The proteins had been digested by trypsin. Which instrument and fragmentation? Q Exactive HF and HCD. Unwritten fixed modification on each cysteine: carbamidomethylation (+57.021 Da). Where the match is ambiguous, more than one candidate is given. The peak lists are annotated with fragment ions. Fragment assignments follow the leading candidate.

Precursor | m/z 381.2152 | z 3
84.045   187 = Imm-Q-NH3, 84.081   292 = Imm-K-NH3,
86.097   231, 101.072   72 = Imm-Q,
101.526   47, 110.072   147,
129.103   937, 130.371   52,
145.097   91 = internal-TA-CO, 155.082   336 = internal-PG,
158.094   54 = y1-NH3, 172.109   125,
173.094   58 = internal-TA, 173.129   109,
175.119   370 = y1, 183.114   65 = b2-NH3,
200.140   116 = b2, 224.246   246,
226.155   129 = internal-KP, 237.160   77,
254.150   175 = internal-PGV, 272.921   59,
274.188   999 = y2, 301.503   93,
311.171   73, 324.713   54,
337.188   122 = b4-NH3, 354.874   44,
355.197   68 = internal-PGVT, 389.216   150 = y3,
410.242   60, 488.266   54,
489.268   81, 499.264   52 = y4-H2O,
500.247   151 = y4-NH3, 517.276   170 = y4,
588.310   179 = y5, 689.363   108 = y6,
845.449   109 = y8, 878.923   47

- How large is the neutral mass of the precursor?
  M = (m/z − 1.00728) × 3 = 1140.624 Da.

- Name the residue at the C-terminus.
  The residue is arginine (R).

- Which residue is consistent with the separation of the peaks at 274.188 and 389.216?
  Subtraction gives 115.028, which matches the residue mass of aspartate (D) (115.027).

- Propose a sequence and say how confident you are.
  - AKPGVTAQDVR, probability 98%

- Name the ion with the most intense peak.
  m/z 274.188, ion y2, the last 2 residues (VR), charge 1+.